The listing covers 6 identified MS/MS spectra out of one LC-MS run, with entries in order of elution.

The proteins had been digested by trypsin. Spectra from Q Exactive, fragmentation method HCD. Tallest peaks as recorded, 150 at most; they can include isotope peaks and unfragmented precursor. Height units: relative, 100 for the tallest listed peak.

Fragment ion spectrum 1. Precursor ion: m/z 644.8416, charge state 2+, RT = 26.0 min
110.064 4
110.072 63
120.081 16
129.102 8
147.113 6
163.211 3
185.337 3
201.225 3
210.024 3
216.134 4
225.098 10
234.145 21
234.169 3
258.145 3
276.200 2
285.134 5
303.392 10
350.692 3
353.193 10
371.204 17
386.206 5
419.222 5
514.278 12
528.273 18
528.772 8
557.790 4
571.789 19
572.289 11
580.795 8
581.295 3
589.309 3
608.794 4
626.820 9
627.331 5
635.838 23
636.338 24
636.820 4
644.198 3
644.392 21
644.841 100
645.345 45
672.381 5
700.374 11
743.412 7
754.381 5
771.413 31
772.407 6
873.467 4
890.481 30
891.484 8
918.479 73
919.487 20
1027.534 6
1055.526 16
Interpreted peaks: y1 (147.113); y2 (234.145); y3 (371.204); y5 (589.309); b7 (700.374); b7 2+ (350.692); b8 (771.413); b8 2+ (386.206); b9 (918.479); b10 2+ (528.273); b11 2+ (571.789); y1-H2O (129.102); y2-H2O (216.134); y11-H2O 2+ (557.790); b3-NH3 (353.193); b8-NH3 (754.381); a7 (672.381); a8 (743.412); a9 (890.481); precursor-H2O 2+ (635.838); precursor 2+ (644.841); internal HS (225.098); internal FH (285.134); imm. H (110.072); imm. F (120.081); b10 2+ isotope (528.772); b11 2+ isotope (572.289); precursor-H2O 2+ isotope (636.338); precursor 2+ isotope (645.345); a9 isotope (891.484); b9 isotope (919.487)
Putative IDs:
1) RVNSSGVAFHSK (confidence 0.90)
Modifications: none | Chemical formula: C55H89N19O17 | Intensity explained: 81% | Measured neutral mass: 1287.669 Da | Order taken from the database: R1-V7

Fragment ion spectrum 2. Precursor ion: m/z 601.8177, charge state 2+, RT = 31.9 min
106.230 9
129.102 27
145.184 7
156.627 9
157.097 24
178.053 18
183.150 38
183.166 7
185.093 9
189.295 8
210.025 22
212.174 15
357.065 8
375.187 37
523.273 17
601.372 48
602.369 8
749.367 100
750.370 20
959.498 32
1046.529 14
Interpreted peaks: y5 (523.273); y7 (749.367); y7 2+ (375.187); y9 (959.498); y10 (1046.529); b2 (157.097); a2 (129.102); internal SP (185.093); y7 isotope (750.370)
Putative IDs:
1) GVSPLPEGGPHR (confidence 0.90)
Modifications: none | Chemical formula: C52H83N17O16 | Intensity explained: 59% | Measured neutral mass: 1201.621 Da | Order taken from the database: G1-V2, P4-L5, P6-E7, G8-R12

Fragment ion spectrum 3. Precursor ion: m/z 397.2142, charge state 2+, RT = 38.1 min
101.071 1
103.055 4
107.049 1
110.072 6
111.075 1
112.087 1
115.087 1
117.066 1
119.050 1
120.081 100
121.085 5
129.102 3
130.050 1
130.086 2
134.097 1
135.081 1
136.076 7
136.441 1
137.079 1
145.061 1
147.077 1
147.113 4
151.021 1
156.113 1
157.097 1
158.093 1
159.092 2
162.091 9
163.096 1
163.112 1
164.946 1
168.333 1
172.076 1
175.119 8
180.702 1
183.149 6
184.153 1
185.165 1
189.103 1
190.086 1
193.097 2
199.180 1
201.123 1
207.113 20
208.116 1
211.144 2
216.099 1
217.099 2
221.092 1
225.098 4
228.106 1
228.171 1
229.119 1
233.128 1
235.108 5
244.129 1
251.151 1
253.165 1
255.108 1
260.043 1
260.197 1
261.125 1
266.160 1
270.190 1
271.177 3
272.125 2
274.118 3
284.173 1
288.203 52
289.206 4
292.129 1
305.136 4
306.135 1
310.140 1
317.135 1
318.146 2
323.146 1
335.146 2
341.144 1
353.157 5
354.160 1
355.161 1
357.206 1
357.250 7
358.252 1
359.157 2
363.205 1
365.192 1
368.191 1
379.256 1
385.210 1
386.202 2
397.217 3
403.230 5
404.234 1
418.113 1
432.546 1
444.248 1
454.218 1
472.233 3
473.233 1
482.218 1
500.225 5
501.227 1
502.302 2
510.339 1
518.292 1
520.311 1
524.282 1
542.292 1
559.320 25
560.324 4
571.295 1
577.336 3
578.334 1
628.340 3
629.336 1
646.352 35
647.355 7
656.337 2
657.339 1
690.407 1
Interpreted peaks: y1 (175.119); y2 (288.203); y3 (403.230); y4 (502.302); y5 (559.320); y6 (646.352); b2 (235.108); b3 (292.129); y1-NH3 (158.093); y2-NH3 (271.177); y3-NH3 (386.202); y5-NH3 (542.292); y6-H2O (628.340); b2-H2O (217.099); b3-H2O (274.118); a2 (207.113); precursor 2+ (397.217); internal SG-CO (117.066); internal GV-CO (129.102); internal SG (145.061); internal GV (157.097); internal DI-CO (201.123); internal DI (229.119); internal SGV (244.129); internal GVD (272.125); internal SGVD (359.157); internal GVDI (385.210); imm. R-NH3 (112.087); imm. F (120.081); imm. F isotope (121.085); a2 isotope (208.116); y2 isotope (289.206); y3 isotope (404.234); y5 isotope (560.324); y6 isotope (647.355)
Putative IDs:
1) FSGVDIR (confidence 0.99)
Modifications: none | Chemical formula: C35H56N10O11 | Intensity explained: 73% | Measured neutral mass: 792.414 Da | Order taken from the database: none
Likely co-fragmented peptide: HSQFIGYPIK (3+), giving y1 (147.113); b2 (225.098); y2 (260.197); b3 (353.157); y3 (357.250); b4 (500.225); y4 (520.311); y5 (577.336)

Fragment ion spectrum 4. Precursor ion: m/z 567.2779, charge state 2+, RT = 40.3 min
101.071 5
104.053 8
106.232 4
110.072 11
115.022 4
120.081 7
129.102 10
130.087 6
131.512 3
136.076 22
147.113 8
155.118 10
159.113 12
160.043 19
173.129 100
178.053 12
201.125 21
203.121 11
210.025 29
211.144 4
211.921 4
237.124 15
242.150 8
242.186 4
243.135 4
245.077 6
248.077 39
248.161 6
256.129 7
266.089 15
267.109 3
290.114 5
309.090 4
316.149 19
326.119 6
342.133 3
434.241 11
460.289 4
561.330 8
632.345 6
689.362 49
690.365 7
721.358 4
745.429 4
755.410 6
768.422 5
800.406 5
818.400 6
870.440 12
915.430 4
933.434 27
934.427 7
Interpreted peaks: y1 (147.113); y2 (248.161); y3 (434.241); y6 (689.362); y7 (818.400); y8 (933.434); b2 (201.125); b3 (316.149); y1-H2O (129.102); y1-NH3 (130.087); y7-H2O (800.406); y8-H2O (915.430); a2 (173.129); internal DE (245.077); internal PSA (256.129); internal DEP (342.133); y6 isotope (690.365)
Putative IDs:
1) SLDEPSAWTK (confidence 0.99)
Modifications: none | Chemical formula: C50H76N12O18 | Intensity explained: 47% | Measured neutral mass: 1132.541 Da | Order taken from the database: S1-L2, P5-A7

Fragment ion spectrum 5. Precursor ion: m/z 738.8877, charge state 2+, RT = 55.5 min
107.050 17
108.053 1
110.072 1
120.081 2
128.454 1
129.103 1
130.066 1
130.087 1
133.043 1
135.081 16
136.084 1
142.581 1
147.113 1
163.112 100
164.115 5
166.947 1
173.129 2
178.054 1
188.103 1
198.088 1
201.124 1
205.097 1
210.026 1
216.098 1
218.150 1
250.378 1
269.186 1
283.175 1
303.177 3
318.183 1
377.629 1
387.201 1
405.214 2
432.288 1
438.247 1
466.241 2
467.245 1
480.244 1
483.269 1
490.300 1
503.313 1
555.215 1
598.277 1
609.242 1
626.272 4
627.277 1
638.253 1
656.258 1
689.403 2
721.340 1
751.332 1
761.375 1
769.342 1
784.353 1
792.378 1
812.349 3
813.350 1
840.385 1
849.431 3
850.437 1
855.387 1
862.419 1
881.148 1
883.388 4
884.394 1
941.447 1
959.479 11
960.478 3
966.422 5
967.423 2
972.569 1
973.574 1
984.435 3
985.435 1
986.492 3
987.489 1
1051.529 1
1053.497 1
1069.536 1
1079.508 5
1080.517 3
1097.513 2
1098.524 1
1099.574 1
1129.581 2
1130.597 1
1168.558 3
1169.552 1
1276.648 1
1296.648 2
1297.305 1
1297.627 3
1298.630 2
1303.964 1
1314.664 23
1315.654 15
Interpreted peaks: y2 (303.177); y6 (761.375); y7 (862.419); y8 (959.479); y8 2+ (480.244); y10 (1129.581); y11 (1276.648); b2 (201.124); b4 (405.214); b4-H2O (387.201); a2 (173.129); imm. F (120.081); y8 isotope (960.478)
Putative IDs:
1) SIFGLPTTELDQR (confidence 0.90)
Modifications: none | Chemical formula: C65H105N17O22 | Intensity explained: 10% | Measured neutral mass: 1475.761 Da | Order taken from the database: S1-I2, T8-D11, Q12-R13

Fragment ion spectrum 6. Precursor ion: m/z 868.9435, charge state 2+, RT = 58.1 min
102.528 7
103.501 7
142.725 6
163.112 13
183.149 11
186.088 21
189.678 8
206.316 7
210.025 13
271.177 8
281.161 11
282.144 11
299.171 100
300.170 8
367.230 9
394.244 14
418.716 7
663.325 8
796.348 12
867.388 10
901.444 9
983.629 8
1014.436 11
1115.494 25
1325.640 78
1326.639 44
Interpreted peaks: y7 (796.348); y9 (1014.436); y10 (1115.494); y12 (1325.640); y12 2+ (663.325); b2 (186.088); b3 (299.171); b3-H2O (281.161); b3-NH3 (282.144); b4-H2O (394.244); a3 (271.177); y12 isotope (1326.639)
Putative IDs:
1) QGLLPLTFANAADYDK (confidence 0.90)
Modifications: none | Chemical formula: C79H121N19O25 | Intensity explained: 74% | Measured neutral mass: 1735.872 Da | Order taken from the database: Q1-G2, P5-L6, F8-A9, N10-K16